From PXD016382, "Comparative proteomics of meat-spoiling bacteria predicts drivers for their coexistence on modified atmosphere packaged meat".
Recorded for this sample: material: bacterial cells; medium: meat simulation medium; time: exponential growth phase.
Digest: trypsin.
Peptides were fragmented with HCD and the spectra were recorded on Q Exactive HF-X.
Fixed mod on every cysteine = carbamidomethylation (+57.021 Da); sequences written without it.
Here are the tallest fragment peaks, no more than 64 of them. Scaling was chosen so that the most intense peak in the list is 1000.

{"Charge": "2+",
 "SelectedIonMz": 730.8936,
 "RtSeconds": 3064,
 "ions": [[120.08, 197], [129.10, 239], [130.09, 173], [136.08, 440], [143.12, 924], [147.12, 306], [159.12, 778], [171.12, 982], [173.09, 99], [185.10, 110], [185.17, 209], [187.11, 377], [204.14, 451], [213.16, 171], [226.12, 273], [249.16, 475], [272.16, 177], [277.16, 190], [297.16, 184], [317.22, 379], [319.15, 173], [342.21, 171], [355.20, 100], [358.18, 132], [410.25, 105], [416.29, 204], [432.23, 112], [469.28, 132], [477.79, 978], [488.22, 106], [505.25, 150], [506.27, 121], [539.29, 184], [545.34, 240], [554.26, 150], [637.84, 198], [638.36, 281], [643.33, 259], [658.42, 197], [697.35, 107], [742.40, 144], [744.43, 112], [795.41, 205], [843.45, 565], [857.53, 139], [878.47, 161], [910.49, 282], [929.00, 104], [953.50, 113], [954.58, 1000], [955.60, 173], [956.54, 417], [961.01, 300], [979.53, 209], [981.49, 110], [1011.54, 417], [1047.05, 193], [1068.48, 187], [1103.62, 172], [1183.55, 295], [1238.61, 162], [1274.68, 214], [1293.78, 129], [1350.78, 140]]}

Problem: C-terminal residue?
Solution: K = lysine.

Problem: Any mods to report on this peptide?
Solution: No, there is none to report.

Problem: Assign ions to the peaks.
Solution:
y1 +K: 147.12
y4 +DML: 506.27
y5 +H: 643.33
y6 +V: 742.40
y7 +T: 843.45
y8 +I: 956.54
y9 +F: 1103.62
y11 +GN: 1274.68
y11 2+: 637.84
b2 +SV: 187.11
b4 +GN: 358.18
b5 +F: 505.25
y1-H2O: 129.10
y1-NH3: 130.09
b3-H2O: 226.12
b5-NH3: 488.22
a2: 159.12
int(GNF): 319.15
int(GNFI): 432.23
imm F: 120.08

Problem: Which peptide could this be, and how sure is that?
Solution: SVGNFITVHDMLK (0.99)

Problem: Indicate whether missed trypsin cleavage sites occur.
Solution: Zero.

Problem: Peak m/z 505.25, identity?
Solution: That peak, m/z 505.25, is b5: the first 5 residues (SVGNF), charge 1+.

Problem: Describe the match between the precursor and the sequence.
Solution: The calculated m/z comes out at 730.8819, for an error of +15.9 ppm.

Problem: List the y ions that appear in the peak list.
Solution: y1, y4, y5, y6, y7, y8, y9 and y11.